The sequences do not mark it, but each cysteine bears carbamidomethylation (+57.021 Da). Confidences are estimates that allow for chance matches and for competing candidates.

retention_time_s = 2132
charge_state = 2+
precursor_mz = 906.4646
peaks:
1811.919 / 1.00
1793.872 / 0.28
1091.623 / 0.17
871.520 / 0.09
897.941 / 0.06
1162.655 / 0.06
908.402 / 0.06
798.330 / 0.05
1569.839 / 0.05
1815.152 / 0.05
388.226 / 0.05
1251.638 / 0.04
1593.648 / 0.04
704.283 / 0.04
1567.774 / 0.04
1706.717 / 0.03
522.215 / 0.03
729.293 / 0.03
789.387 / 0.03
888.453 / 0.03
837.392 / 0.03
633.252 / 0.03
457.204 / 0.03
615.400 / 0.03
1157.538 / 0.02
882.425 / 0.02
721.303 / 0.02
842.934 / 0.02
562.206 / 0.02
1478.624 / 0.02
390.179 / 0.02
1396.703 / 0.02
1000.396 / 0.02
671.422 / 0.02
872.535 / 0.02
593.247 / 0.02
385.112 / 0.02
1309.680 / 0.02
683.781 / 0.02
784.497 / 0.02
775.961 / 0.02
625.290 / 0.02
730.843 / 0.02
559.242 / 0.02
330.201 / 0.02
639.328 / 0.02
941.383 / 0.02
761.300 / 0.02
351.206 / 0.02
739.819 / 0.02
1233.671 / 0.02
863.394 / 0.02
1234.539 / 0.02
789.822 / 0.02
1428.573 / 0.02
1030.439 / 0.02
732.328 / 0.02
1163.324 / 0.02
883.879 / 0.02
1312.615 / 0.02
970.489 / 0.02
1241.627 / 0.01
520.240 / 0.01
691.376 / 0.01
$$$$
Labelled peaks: y4 at 388.226; b5-NH3 at 562.206; b6-NH3 at 633.252; y7 at 671.422; b7-NH3 at 704.283; b7 at 721.303; b8-NH3 at 761.300; y8 at 784.497; y9 at 871.520; precursor-NH3^2+ at 897.941; b9 at 941.383; y11 at 1091.623; y12 at 1162.655; y13 at 1233.671; precursor at 1811.919
Plausible peptides:
1. QSSEFAAGYSLGLIGGVR [90%]
PTMs: none; Theoretical neutral mass: 1810.9214 Da; Bond coverage: 7 of 17; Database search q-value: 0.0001; Protein match: choline-phosphate cytidylyltransferase (PDIGIT_LOCUS11350, A0A9W4XNP4); Protein's organism: Periconia digitata; Residues the ladder does not order: Q1-F5, G8-Y9, G12-I14, G15-R18

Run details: The biological source of the sample is Periconia digitata. Proteomic data were generated to support genome annotation of the fungus Periconia digitata, grown in several liquid media. Mycelium proteins were extracted sequentially with different buffers and analysed by LC-MS/MS. Recorded for this sample: strain: Y3 (CNCM I-4278); material: mycelium. Digest: trypsin. Recorded on timsTOF Pro.